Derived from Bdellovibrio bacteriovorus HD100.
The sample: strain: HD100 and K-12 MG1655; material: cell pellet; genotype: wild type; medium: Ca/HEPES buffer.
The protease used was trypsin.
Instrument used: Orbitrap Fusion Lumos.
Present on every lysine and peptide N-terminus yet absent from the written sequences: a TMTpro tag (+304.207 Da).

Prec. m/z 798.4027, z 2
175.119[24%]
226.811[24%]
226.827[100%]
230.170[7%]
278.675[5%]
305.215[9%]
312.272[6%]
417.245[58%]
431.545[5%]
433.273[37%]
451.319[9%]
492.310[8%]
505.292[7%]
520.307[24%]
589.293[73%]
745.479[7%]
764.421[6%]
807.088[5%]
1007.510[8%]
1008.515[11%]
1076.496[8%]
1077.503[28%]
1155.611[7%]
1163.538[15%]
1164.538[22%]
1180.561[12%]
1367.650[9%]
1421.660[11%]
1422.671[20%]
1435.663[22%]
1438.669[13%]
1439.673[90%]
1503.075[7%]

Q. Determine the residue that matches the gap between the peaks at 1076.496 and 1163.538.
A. The gap equals 87.042 and corresponds to serine (S), which has a residue mass of 87.032.

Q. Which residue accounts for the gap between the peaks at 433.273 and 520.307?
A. The peaks are 87.034 apart, matching serine (S) with residue mass 87.032.

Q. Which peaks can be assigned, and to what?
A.
175.119 y1
417.245 y3
589.293 y5
1076.496 y9
1163.538 y10
433.273 b1
520.307 b2
764.421 b4
1007.510 b6
492.310 a2
305.215 tag ion

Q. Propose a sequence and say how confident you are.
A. QSPFQDGDLER (0.99)

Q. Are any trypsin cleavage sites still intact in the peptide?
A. No site was missed.

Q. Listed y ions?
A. y1, y3, y5, y9 and y10.